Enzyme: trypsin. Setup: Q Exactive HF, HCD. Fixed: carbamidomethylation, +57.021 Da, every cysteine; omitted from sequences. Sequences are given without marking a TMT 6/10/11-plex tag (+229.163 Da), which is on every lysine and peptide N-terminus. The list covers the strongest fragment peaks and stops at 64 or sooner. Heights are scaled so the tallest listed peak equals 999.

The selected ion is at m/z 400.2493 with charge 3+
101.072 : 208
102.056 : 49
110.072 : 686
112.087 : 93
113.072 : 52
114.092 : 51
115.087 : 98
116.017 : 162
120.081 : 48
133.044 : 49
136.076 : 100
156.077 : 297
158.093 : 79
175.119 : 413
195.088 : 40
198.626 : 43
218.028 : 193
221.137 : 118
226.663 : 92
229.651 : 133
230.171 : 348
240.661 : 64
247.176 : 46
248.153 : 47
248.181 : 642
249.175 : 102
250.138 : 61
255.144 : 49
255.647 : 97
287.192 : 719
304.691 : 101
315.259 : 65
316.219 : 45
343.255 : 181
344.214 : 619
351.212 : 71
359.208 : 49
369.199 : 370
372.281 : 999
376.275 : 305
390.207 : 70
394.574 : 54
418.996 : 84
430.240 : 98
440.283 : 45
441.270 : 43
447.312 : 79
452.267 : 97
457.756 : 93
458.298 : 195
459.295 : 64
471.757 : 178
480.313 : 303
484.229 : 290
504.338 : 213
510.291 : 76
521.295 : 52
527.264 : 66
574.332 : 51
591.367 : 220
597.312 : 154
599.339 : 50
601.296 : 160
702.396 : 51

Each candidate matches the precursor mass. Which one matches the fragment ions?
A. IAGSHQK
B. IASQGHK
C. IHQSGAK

C, namely IHQSGAK. Totals of matched b and y ions: 3 for A, 2 for B and 8 for C.

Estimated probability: 99%
Peaks accounted for: 110.072 imm. H, 230.171 whole tag, 376.275 y1, 480.313 b2, 591.367 y4, 504.338 y3, 101.072 imm. Q, 343.255 b1, 304.691 b3²⁺, 447.312 y2, 351.212 y5-H2O²⁺, 315.259 a1, 240.661 b2²⁺, 394.574 parent-NH3³⁺, 702.396 y5-NH3